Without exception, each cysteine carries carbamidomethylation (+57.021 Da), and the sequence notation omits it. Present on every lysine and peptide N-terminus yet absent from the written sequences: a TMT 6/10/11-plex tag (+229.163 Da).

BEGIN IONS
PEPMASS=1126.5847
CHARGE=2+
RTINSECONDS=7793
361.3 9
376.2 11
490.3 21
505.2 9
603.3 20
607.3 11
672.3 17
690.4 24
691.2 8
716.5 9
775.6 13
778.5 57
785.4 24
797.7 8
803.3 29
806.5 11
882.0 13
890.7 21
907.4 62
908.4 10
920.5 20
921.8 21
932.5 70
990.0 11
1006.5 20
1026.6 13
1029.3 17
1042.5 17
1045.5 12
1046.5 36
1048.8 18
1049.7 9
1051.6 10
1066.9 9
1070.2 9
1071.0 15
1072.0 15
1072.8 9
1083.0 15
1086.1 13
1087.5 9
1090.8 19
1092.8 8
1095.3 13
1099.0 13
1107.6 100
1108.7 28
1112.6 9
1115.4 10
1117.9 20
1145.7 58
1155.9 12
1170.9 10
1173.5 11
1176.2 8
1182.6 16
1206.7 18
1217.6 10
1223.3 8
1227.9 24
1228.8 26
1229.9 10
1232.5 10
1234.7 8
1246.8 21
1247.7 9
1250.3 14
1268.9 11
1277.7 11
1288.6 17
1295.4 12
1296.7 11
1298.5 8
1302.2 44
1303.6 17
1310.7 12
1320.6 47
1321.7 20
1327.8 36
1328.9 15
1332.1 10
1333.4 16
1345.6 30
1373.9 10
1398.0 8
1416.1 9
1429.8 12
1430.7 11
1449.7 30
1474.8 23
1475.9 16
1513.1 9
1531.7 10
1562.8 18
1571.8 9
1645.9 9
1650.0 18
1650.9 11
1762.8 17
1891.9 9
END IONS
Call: MELSLENVTVEGNACK
Chance of being right: 0.99
Other contenders: none close
Mods: only the fixed ones | Calculated mass: 2251.1594 Da | Mass error: -2.0 ppm | Intensity explained: 56% | Bond coverage: 14 of 15 | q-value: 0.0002 | Organism: Homo sapiens | Order not shown by the fragments: A14-C15
Identified fragments: 376.2 -> y1 | 607.3 -> y3 | 778.5 -> y5 | 907.4 -> y6 | 1006.5 -> y7 | 1107.6 -> y8 | 1206.7 -> y9 | 1320.6 -> y10 | 1449.7 -> y11 | 1562.8 -> y12 | 1650.0 -> y13 | 1762.8 -> y14 | 882.0 -> y14(2+) | 1891.9 -> y15 | 361.3 -> b1 | 490.3 -> b2 | 603.3 -> b3 | 690.4 -> b4 | 803.3 -> b5 | 932.5 -> b6 | 1046.5 -> b7 | 1145.7 -> b8 | 1246.8 -> b9 | 1345.6 -> b10 | 1474.8 -> b11 | 1531.7 -> b12 | 1645.9 -> b13 | 672.3 -> b4-H2O | 785.4 -> b5-H2O | 1327.8 -> b10-H2O | 1117.9 -> p-H2O(2+) | 908.4 -> y6+i | 1108.7 -> y8+i | 1247.7 -> b9+i | 1321.7 -> y10+i | 1328.9 -> b10-H2O+i | 1475.9 -> b11+i | 1650.9 -> y13+i

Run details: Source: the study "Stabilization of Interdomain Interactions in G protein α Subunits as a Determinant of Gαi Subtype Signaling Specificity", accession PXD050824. Material from Homo sapiens was analysed. Enzyme used for proteolysis: trypsin. MS2 spectra: CID, acquired on Orbitrap Fusion. Fragments were measured at unit resolution, so match them within 0.5 m/z.